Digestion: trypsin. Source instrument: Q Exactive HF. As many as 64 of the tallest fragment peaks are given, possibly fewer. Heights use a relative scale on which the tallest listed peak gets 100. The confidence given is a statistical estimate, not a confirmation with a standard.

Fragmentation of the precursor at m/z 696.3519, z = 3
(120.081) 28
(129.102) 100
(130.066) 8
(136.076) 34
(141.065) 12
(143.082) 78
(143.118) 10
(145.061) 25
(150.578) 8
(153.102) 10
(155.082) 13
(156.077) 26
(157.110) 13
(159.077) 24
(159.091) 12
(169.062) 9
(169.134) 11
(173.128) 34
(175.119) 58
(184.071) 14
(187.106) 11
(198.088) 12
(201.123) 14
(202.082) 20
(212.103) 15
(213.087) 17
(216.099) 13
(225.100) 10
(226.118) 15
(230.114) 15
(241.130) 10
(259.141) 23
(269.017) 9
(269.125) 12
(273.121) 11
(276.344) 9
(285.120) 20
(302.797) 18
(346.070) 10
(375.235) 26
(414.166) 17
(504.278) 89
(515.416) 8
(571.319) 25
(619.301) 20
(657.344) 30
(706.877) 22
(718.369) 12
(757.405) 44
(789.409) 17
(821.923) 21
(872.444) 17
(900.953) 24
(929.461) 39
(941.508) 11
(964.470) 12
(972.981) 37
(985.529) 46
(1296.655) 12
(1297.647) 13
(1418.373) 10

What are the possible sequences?
1) AASGGTETVGDRPVAVDEVTR, 99%

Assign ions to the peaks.
internal AS-H2O	141.07
b(2)	143.08
internal SG	145.06
y(1)-H2O	157.11
internal AS	159.08
internal TV-CO	173.13
y(1)	175.12
internal SGG-H2O	184.07
internal ASG-H2O	198.09
internal TV	201.12
internal SGG	202.08
b(3)-H2O	212.10
internal ASG	216.10
b(3)	230.11
y(2)-NH3	259.14
b(4)-H2O	269.13
internal ASGG	273.12
y(3)	375.24
y(4)	504.28
y(10)(2+)	571.32
y(5)	619.30
y(12)(2+)	657.34
y(13)(2+)	706.88
y(6)	718.37
y(14)(2+)	757.41
y(7)	789.41
y(15)(2+)	821.92
y(16)(2+)	872.44
y(17)(2+)	900.95
y(18)(2+)	929.46
y(19)-NH3(2+)	964.47
y(19)(2+)	972.98
y(9)	985.53
y(12)-NH3	1296.66
y(12)-NH3+i	1297.65